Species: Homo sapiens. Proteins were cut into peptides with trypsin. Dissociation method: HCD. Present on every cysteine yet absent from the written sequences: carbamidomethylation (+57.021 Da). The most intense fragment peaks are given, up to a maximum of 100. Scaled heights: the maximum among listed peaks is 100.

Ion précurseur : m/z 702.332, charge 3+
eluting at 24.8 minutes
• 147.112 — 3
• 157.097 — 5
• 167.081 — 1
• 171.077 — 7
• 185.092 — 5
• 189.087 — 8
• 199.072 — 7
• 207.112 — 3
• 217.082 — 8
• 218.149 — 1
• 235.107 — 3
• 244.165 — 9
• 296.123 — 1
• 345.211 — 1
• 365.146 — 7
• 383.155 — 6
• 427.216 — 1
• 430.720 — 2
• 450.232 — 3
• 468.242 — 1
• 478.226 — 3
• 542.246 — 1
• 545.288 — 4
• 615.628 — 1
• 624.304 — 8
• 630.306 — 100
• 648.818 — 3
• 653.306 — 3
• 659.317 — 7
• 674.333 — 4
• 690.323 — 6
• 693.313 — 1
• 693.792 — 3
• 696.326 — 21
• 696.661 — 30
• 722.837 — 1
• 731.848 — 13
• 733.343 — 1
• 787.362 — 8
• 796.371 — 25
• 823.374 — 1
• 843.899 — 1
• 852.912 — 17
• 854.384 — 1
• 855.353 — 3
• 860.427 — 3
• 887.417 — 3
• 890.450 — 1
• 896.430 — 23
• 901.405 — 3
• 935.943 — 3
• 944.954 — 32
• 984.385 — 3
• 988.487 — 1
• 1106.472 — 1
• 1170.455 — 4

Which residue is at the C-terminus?
Lysine, symbol K.

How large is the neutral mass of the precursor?
In daltons, 2103.974, from (m/z − 1.00728) × 3.

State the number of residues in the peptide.
Peptide length = 18 residues.

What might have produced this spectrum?
ESPSLEDEETKKEEETPK
Match confidence: very high, 99%

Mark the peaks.
y1 = 147.112, y2 = 244.165, y3 = 345.211, y7 = 860.427, y7 2+ = 430.720, y9 2+ = 545.288, y11 2+ = 674.333, y12 2+ = 731.848, y13 2+ = 796.371, y14 2+ = 852.912, y15 2+ = 896.430, y16 2+ = 944.954, y16 3+ = 630.306, y17 3+ = 659.317, b2 = 217.082, y12-H2O 2+ = 722.837, y13-H2O 2+ = 787.362, y14-H2O 2+ = 843.899, y15-H2O 2+ = 887.417, y16-H2O 2+ = 935.943, b2-H2O = 199.072, b3-H2O = 296.123, b4-H2O = 383.155, a2 = 189.087, prec-H2O 3+ = 696.326, prec-NH3 3+ = 696.661, SP-CO internal = 157.097, SP-H2O internal = 167.081, SP internal = 185.092, PSLE internal = 427.216, PSLED internal = 542.246